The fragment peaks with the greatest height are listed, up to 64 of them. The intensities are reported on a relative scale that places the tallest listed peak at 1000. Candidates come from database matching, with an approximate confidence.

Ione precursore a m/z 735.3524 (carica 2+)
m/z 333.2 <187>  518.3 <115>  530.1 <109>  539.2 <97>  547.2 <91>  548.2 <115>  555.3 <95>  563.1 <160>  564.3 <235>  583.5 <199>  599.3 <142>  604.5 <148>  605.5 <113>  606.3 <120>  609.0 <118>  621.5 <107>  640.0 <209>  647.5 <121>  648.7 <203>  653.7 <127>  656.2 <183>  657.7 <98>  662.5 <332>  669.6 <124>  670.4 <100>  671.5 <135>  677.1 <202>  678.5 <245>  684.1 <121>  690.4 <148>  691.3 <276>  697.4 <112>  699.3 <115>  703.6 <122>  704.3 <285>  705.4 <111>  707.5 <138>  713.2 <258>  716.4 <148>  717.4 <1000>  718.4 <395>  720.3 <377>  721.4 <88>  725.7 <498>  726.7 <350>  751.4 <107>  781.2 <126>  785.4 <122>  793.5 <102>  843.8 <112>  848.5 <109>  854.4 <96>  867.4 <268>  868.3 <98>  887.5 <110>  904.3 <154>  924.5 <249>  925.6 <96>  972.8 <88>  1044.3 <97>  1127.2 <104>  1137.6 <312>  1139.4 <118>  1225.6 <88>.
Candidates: {"[+57.0215]-GPNGYGFHLHGEK": 0.80}
Ion assignments: 333.2 y3, 518.3 a5, 583.5 y5, 662.5 b12²⁺, 678.5 y12²⁺, 720.3 y6, 721.4 y6 13C, 867.4 y7, 868.3 y7 13C, 887.5 b8, 924.5 y8, 925.6 y8 13C, 1137.6 b10

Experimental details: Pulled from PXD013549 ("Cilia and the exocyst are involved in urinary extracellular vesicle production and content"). In terms of species, the sample is from Canis lupus familiaris. Recorded for this sample: strain: MDCK; material: extracellular vesicles from conditioned medium; medium: MEM with 5% exosome-depleted FBS; extract: ultracentrifugation pellet, tryptic digest. Cleaved with trypsin. Spectrometer: LTQ Orbitrap Elite. Fragments were measured at unit resolution, so match them within 0.5 m/z.